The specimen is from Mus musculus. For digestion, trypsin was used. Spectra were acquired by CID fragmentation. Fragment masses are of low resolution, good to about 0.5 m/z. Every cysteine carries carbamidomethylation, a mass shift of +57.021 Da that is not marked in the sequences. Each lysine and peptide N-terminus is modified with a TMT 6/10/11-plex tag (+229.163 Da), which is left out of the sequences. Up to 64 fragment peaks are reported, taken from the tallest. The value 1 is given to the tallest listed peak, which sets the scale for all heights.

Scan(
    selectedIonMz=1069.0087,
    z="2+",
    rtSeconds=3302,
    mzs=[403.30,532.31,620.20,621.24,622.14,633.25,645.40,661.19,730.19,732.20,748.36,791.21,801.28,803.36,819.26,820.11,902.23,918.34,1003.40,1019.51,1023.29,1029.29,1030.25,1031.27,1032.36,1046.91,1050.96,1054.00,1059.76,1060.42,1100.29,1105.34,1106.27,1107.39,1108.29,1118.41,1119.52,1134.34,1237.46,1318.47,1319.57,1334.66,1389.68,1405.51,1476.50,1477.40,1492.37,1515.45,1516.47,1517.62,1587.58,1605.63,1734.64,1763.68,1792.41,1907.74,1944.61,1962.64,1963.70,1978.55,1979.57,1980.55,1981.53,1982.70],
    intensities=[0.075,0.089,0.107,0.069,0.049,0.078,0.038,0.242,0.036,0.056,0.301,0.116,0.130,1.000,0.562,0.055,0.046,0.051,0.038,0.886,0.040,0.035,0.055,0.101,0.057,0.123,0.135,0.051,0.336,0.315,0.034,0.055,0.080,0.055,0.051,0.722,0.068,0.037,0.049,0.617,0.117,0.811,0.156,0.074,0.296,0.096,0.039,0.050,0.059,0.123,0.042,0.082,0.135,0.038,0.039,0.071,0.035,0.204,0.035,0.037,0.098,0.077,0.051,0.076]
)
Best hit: GSGTESAPSDTDASLEVER
Estimated confidence: almost certain, 99%
Mods: only the fixed ones
Theoretical neutral mass: 2136.0021 Da
Intensity explained: 76%
Bond coverage: 12 of 18
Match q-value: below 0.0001
Species: Mus musculus
Ions assigned:
  803.36 y7
  1019.51 y9
  1334.66 b12
  1118.41 b10
  1318.47 y12
  819.26 b7
  1059.76 precursor-H2O^2+
  748.36 b6
  1476.50 y14
  661.19 b5
  1962.64 b18
  1389.68 y13
  1734.64 b16
  801.28 b7-H2O
  1319.57 y12 isotope
  791.21 a7
  1477.40 y14 isotope
  532.31 b4 or y4
  1605.63 y15 or b15
  633.25 a5
  1405.51 b13
  1119.52 b10 isotope
  732.20 y6
  820.11 b7 isotope
  918.34 y8
  1763.68 y17
  645.40 y5
  1003.40 b9
  1134.34 y10
  730.19 b6-H2O
  1963.70 b18 isotope
  1100.29 b10-H2O